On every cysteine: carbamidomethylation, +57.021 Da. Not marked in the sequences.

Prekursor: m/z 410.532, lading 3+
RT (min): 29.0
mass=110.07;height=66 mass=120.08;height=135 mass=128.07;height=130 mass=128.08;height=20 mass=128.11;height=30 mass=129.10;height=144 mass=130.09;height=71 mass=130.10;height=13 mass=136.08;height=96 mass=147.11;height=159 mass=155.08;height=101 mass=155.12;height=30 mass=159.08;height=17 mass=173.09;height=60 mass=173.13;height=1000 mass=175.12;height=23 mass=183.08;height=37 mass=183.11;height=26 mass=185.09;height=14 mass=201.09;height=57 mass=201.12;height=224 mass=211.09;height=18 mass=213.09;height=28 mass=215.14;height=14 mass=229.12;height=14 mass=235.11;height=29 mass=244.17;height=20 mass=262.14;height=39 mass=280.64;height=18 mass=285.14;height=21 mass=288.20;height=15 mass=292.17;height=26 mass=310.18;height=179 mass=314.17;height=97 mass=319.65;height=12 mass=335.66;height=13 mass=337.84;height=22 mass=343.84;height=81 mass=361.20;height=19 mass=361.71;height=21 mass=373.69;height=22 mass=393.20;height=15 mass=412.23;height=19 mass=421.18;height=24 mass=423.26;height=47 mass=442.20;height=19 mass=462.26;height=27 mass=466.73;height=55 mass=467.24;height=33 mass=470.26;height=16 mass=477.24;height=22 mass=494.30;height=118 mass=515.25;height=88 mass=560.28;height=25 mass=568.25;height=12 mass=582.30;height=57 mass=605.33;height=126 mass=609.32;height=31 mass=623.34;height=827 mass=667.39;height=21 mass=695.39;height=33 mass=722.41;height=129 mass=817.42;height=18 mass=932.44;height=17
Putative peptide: EAPDAHFTVDK, very high
Mods: none
Molecular formula: C54H80N14O19
Calculated mass: 1228.5724 Da
Bond coverage: 9 of 10
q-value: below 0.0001
Species: Homo sapiens
Measured neutral mass: 1228.574 Da
What each peak is: 110.07 (immonium H); 120.08 (immonium F); 129.10 (y1-H2O); 130.09 (y1-NH3); 147.11 (y1); 173.09 (a2); 183.08 (b2-H2O); 201.09 (b2); 262.14 (y2); 343.84 (y9^3); 361.20 (y3); 373.69 (y6^2); 462.26 (y4); 466.73 (y8^2); 515.25 (y9^2); 609.32 (y5); 817.42 (y7); 932.44 (y8)

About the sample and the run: organism=Homo sapiens. Protein digestion was performed with trypsin. The instrument in this experiment was Orbitrap Exploris 480; ions were fragmented by HCD.